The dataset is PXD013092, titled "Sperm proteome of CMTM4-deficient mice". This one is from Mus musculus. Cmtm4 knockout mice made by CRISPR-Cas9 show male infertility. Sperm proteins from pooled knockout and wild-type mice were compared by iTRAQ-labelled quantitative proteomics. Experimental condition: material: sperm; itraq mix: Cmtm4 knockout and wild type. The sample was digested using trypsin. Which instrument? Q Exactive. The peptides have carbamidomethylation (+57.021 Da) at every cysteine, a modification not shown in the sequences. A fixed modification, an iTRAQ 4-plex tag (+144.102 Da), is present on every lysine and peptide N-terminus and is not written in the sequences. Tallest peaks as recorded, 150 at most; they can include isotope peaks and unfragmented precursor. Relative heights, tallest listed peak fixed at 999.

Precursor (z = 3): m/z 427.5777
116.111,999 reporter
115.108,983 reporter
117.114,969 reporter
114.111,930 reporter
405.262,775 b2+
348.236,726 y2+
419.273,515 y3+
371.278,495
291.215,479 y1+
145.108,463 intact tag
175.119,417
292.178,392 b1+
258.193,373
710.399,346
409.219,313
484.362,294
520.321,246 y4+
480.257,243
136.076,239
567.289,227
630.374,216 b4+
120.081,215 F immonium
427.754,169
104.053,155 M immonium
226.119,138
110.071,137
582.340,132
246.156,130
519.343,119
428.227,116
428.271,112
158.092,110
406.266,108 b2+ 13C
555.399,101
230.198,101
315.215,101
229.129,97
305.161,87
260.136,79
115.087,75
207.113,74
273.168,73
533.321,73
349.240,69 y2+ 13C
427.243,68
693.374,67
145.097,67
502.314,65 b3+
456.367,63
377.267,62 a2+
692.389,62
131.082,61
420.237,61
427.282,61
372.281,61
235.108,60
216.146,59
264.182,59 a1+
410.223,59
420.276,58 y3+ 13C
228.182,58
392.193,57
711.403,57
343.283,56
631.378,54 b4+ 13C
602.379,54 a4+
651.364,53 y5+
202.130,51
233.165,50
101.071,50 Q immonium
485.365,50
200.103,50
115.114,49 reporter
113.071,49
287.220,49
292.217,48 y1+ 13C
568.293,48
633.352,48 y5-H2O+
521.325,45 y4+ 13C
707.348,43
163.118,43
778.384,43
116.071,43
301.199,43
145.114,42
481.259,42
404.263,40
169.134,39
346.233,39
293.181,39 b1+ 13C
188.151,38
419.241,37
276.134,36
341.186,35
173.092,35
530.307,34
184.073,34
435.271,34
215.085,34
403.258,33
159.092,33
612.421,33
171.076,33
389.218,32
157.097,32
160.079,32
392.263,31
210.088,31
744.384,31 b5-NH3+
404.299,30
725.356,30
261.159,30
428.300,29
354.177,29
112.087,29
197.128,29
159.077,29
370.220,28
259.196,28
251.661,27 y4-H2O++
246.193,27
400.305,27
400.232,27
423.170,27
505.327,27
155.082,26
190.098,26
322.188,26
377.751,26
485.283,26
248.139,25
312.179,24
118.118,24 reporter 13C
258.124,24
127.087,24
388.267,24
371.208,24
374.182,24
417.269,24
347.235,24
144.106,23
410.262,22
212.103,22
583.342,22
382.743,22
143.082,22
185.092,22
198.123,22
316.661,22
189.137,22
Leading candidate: FIPQMTAGK 0.90
Modified residues: only the fixed ones
Elemental formula: C53[13C]6H97N13[15N]2O14S
Calculated mass: 1279.7202 Da
Mass error: -7.0 ppm
Matched intensity: 52%
Cleavages seen: 8 of 8
Taxon: Mus musculus
Neutral mass: 1279.711 Da